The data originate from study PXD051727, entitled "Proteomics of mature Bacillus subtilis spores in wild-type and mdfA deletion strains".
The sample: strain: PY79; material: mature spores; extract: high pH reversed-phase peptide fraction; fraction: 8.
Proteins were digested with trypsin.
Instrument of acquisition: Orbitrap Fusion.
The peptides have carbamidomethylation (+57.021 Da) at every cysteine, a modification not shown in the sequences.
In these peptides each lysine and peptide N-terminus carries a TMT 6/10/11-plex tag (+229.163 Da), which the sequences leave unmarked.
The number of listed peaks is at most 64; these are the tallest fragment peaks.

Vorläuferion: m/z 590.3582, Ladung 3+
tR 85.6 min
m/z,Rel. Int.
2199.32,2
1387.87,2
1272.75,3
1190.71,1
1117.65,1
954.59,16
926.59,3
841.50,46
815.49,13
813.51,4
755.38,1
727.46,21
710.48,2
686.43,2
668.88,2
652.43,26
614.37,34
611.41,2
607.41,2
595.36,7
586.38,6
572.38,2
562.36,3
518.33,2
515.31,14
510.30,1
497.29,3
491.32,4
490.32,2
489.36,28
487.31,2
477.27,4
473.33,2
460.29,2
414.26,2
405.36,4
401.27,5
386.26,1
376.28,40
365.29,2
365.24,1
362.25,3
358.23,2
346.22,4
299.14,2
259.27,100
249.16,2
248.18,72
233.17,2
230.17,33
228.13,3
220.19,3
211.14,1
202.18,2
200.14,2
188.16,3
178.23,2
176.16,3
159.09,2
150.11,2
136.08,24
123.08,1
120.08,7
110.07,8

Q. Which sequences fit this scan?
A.
* PSTVINLYYLK, 99%

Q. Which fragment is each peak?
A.
841.50  b6
376.28  y1
614.37  b4
230.17  intact tag
489.36  y2
652.43  y3
136.08  imm(Y)
727.46  b5
954.59  b7
515.31  b3
815.49  y4
586.38  a4
813.51  a6
497.29  b3-H2O
228.13  IN internal
926.59  a7
487.31  a3
414.26  b2
200.14  IN-CO internal
386.26  a2
1117.65  b8

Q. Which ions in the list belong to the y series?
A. y1, y2, y3 and y4.

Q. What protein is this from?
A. Uncharacterized protein YdgB (ydgB, P96700), residues 2 to 12.